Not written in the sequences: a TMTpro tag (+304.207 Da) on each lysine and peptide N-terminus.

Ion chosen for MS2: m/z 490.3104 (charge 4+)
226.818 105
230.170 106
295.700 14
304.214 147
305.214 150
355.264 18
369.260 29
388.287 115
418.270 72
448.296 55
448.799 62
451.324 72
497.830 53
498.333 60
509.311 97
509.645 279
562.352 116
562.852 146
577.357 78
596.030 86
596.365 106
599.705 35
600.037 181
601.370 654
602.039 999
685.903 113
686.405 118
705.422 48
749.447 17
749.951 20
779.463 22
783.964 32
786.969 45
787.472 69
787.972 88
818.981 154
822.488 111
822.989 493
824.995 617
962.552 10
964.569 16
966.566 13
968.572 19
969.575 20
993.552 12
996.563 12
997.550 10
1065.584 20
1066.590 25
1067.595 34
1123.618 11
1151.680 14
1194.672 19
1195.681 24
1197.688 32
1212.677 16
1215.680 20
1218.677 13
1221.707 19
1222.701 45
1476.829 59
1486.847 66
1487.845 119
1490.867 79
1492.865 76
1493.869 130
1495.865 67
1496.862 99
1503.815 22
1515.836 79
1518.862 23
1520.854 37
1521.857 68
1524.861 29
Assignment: KASVEIDRK 90%
Modified residues: only the fixed ones
Formula: C68[13C]21H155N17[15N]6O24
Error: -0.9 ppm
Bond coverage: 6 of 8
Residues whose order the peaks leave open: A2-S3, I6-D7
Annotation: 295.700 = y2-NH3++; 304.214 = y2++; 305.214 = intact tag; 369.260 = b1++; 418.270 = y4++; 448.296 = b3++; 448.799 = b3++ iso1; 451.324 = y1; 497.830 = b4++; 498.333 = b4++ iso1; 562.352 = b5++; 562.852 = b5++ iso1; 705.422 = y3-NH3; 964.569 = y5; 1221.707 = y8; 1490.867 = b8-NH3

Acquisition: Protein digestion was performed with trypsin. Data were collected on Orbitrap Fusion Lumos.